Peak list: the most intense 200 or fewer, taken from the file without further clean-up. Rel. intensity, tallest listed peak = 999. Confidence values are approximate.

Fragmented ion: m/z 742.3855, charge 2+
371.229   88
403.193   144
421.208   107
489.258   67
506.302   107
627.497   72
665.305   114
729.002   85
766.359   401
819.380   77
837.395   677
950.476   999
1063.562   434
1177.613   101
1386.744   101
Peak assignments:
ion	m/z
y6	665.305
y7 +T	766.359
y8 +A	837.395
y9 +I	950.476
y10 +I	1063.562
b4	421.208
y8-18	819.380
b4-18	403.193
internal GSLI	371.229
Proposed sequence: YGSLIIATGC(cam)TASR(me) [very low]

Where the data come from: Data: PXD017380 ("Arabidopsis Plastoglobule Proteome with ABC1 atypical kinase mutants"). Sample source (organism): Arabidopsis thaliana. Proteolytic enzyme: trypsin. Recorded on Q Exactive.